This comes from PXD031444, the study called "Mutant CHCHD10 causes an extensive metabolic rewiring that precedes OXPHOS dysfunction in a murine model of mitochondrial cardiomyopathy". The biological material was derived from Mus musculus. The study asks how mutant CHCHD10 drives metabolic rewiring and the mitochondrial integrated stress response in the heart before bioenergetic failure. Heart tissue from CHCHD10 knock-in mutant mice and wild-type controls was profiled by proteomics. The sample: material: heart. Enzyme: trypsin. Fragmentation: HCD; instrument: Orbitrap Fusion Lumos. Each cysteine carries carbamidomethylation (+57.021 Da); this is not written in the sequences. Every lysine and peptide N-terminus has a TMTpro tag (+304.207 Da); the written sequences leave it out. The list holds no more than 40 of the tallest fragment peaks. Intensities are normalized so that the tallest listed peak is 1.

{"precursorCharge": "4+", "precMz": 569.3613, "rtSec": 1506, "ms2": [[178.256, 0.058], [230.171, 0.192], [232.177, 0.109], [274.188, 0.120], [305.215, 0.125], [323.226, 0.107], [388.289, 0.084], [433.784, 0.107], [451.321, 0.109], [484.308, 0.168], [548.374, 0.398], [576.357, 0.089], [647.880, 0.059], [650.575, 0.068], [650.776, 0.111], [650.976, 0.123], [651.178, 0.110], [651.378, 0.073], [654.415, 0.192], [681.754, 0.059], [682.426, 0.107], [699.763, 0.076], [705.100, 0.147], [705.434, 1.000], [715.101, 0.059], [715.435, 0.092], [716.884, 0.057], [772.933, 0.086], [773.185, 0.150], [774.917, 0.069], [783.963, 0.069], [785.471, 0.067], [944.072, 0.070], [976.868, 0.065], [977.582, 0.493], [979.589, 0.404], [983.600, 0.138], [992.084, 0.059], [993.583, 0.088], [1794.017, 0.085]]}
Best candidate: KETPTEKPK, probability 99%
Formula: C78[13C]28H180N16[15N]8O28 | Share of listed intensity explained: 21% | Cleavages seen: 5 of 8 | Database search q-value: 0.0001 | Protein: Neurofilament heavy polypeptide (Nefh, P19246) | Position in protein: 937-945 | Species: Mus musculus | Order not fixed by the main ion series: K1-E2, P4-E6
Peak labels:
m/z 305.215: tag ion
m/z 433.784: b2²⁺
m/z 451.321: y1
m/z 484.308: b3²⁺
m/z 548.374: y2
m/z 576.357: b7³⁺
m/z 647.880: b6²⁺
m/z 654.415: y6²⁺